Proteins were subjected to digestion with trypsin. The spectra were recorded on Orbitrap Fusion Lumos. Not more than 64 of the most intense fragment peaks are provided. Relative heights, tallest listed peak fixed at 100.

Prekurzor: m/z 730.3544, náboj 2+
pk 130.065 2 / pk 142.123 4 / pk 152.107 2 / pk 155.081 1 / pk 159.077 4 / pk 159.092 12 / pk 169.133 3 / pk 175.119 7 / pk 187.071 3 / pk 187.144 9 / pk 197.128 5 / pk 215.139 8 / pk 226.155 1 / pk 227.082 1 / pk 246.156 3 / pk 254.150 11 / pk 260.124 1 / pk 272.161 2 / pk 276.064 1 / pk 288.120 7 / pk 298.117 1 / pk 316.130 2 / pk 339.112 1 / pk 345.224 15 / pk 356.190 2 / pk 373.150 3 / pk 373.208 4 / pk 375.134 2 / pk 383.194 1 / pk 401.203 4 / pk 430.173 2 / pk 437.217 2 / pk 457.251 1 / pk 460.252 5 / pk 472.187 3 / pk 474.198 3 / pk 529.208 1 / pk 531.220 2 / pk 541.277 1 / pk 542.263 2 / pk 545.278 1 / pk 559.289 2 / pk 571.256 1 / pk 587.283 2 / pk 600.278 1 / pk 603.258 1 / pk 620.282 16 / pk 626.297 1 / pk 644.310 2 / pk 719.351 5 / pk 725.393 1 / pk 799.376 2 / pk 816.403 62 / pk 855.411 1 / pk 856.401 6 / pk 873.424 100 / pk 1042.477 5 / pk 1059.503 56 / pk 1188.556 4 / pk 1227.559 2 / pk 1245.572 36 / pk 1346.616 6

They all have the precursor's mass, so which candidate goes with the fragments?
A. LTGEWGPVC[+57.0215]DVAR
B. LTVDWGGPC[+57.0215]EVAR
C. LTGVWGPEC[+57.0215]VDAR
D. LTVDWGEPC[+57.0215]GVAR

The answer is A, LTGEWGPVC[+57.0215]DVAR. Matched ions (b and y): 18 for A, 6 for B, 9 for C and 6 for D.

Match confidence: 0.99
Peak annotations: [(155.08, "int GP"), (159.08, "int TG"), (159.09, "imm(W)"), (175.12, "y1"), (187.07, "int GE"), (187.14, "a2"), (197.13, "b2-H2O"), (215.14, "b2"), (246.16, "y2"), (254.15, "b3-H2O"), (272.16, "b3"), (276.06, "int C[+57.0215]D"), (288.12, "int TGE"), (298.12, "int EW-H2O"), (316.13, "int EW"), (345.22, "y3"), (373.15, "int GEW"), (373.21, "a4"), (375.13, "int VC[+57.0215]D"), (383.19, "b4-H2O"), (401.20, "b4"), (430.17, "int GEWG"), (437.22, "y8++"), (460.25, "y4"), (472.19, "int PVC[+57.0215]D"), (474.20, "int TGEW"), (559.29, "a5"), (571.26, "int PVC[+57.0215]DV"), (587.28, "b5"), (603.26, "y5-NH3"), (620.28, "y5"), (626.30, "b6-H2O"), (644.31, "b6"), (719.35, "y6"), (799.38, "y7-NH3"), (816.40, "y7"), (855.41, "y8-H2O"), (856.40, "y8-NH3"), (873.42, "y8"), (1042.48, "y9-NH3"), (1059.50, "y9"), (1188.56, "y10"), (1227.56, "y11-H2O"), (1245.57, "y11"), (1346.62, "y12")]